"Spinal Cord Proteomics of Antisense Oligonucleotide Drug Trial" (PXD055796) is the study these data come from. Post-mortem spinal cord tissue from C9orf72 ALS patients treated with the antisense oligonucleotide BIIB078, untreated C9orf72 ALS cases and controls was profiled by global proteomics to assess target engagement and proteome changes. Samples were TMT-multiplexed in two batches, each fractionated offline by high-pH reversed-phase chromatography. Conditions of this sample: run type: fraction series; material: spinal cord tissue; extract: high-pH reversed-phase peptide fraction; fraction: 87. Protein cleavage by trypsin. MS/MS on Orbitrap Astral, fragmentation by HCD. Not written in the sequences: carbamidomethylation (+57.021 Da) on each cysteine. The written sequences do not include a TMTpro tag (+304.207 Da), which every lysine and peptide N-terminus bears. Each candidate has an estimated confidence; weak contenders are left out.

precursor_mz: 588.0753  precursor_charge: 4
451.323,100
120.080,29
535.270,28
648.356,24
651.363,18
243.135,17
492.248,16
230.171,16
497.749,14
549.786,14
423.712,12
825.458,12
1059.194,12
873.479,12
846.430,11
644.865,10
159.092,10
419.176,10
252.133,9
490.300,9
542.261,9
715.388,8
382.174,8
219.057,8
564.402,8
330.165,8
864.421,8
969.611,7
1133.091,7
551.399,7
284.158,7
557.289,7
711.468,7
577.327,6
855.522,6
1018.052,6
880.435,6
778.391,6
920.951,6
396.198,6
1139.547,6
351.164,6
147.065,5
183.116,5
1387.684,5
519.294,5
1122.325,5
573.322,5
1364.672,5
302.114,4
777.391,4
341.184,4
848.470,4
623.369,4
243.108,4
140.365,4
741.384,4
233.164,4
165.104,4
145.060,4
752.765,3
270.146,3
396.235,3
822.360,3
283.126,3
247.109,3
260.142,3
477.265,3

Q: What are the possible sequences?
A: DDLESFQLEISGFLK, near certain

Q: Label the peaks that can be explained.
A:
mz,ion
451.323,y1
564.402,y2
711.468,y3
855.522,y5
535.270,b2
648.356,b3
777.391,b4
864.421,b5
1139.547,b7
330.165,internal LES
120.080,imm(F)

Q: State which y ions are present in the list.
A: y1, y2, y3 and y5.

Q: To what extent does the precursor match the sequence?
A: The expected m/z is 588.0763, making the error -1.7 ppm.